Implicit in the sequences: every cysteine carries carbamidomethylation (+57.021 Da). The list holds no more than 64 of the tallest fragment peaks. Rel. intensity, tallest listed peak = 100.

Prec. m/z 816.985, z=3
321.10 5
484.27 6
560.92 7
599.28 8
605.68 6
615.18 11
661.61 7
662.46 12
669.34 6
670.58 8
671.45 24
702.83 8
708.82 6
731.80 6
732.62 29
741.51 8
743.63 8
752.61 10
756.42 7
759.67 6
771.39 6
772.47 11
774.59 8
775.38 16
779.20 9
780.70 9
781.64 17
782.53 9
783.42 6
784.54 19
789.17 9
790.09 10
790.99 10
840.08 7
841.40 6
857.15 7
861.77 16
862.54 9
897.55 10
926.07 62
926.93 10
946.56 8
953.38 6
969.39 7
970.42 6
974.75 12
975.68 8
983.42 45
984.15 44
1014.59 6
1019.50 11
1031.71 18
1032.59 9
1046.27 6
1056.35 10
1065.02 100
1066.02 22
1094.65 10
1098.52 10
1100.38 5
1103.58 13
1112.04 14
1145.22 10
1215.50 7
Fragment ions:
- y9++, 560.92
- y12++, 732.62
- y14++, 861.77
- y15++, 897.55
- y16++, 926.07
- y17++, 983.42
- y18++, 1065.02
- y19++, 1145.22
- b2, 321.10
- b3, 484.27
- b9, 1100.38
- b13++, 780.70
- y9-NH3, 1103.58
- b13-H2O++, 771.39
Peptide call: CCYDGACVNNDETCEQRAAR
How sure: almost certain
Formula: C92H145N33O38S4
Theoretical neutral mass: 2447.9311 Da
Share of listed intensity explained: 39%
Bonds covered: 10 of 19
Source protein: Complement C5 (C5, P01031)
Protein positions: 698-717
Species: Homo sapiens
Precursor neutral mass: 2447.933 Da
Order taken from the database: C7-V8, N10-D11, E12-T13, C14-R20

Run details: Sample origin: Homo sapiens. Sample details: material: blood plasma, immunodepleted of 14 abundant proteins. The protease here was trypsin. Instrument: LTQ Orbitrap Elite, CID. MS2 resolution: low (0.5 m/z tolerance).